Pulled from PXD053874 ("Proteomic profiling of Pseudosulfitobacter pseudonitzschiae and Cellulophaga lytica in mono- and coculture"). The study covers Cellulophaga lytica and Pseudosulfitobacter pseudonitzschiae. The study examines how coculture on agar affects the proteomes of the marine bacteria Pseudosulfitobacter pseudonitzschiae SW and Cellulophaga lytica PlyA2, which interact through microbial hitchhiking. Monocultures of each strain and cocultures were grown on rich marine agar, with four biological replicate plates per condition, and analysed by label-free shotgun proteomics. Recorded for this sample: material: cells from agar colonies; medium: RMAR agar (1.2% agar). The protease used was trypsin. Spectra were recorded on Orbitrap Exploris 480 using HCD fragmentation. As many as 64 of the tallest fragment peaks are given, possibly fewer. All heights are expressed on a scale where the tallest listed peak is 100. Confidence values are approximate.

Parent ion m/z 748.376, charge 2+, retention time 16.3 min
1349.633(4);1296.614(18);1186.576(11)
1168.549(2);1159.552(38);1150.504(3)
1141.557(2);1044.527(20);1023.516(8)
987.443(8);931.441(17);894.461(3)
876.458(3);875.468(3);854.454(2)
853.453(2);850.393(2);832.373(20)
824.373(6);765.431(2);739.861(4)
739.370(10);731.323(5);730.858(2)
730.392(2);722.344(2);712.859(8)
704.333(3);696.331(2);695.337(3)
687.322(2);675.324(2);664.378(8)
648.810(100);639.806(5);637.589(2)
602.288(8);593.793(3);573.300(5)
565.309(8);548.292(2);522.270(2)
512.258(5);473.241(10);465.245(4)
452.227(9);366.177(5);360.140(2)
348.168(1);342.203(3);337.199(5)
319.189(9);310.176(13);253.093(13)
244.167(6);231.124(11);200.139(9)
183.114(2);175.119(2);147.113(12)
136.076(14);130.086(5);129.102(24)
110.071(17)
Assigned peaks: 147.113 [y1+], 310.176 [y2+], 473.241 [y3+], 602.288 [y4+], 731.323 [y5+], 832.373 [y6+], 931.441 [y7+], 1044.527 [y8+], 1159.552 [y9+], 1296.614 [y10+], 648.810 [y10++], 712.859 [y11++], 200.139 [b2+], 337.199 [b3+], 452.227 [b4+], 565.309 [b5+], 664.378 [b6+], 765.431 [b7+], 894.461 [b8+], 1023.516 [b9+], 512.258 [b9++], 1186.576 [b10+], 593.793 [b10++], 1349.633 [b11+], 675.324 [b11++], 129.102 [y1-H2O+], 130.086 [y1-NH3+], 1141.557 [y9-H2O+], 639.806 [y10-H2O++], 183.114 [b2-NH3+], 319.189 [b3-H2O+], 876.458 [b8-H2O+], 739.370 [parent-H2O++], 739.861 [parent-NH3++], 253.093 [int(HD)], 360.140 [int(TEE)], 366.177 [int(HDL)], 465.245 [int(HDLV)], 110.071 [Imm-H], 136.076 [Imm-Y]
Proposed peptide: AKHDLVTEEYYK, 99%
Elemental formula: C68H102N16O22; Bonds covered: 11 of 11; Protein match: FixH family protein (Celly_2054, F0REA1); Protein positions: 33-44; Species: Cellulophaga lytica; Neutral mass: 1494.737 Da; Residues whose order the peaks leave open: none